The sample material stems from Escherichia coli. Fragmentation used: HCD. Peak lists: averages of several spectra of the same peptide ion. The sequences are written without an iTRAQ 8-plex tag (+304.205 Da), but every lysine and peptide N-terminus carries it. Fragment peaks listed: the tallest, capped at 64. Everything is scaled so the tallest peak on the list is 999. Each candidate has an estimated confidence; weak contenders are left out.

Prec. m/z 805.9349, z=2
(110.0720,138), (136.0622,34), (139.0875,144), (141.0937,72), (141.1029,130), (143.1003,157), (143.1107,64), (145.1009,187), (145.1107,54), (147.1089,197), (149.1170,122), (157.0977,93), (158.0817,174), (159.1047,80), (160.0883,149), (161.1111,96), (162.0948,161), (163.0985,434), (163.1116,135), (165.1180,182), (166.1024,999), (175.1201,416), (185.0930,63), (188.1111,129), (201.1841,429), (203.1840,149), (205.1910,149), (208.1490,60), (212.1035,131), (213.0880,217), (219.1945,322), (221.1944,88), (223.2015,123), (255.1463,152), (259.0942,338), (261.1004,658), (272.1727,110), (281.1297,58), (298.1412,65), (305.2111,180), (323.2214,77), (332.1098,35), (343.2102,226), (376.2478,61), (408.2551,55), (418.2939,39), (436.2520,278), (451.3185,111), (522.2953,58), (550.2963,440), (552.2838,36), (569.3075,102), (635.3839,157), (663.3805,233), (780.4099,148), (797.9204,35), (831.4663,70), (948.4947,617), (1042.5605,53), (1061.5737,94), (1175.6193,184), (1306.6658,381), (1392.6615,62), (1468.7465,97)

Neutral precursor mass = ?
(m/z − 1.00728) × 2 = 1609.855 Da.

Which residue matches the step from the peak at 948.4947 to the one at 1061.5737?
The distance between the peaks is 113.0790, which fits the residue mass of leucine or isoleucine (L/I), 113.0841.

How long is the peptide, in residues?
Length: 12 residues.

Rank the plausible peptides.
MNLPAPNPEAPR
Confidence: very high

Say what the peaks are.
175.1201: y1
255.1463: y2-NH3
272.1727: y2
298.1412: internal PEA
305.2111: whole tag
343.2102: y3
408.2551: a1
436.2520: b1
522.2953: a2
550.2963: b2
552.2838: y5-NH3
569.3075: y5
635.3839: a3
663.3805: b3
780.4099: y7
831.4663: b5
948.4947: y9
1042.5605: b7
1061.5737: y10
1175.6193: y11

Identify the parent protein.
Acetyl-coenzyme A carboxylase carboxyl transferase subunit beta (accD, P0A9Q5), residues 278 to 289.

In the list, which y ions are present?
y1, y2, y3, y5, y7, y9, y10 and y11.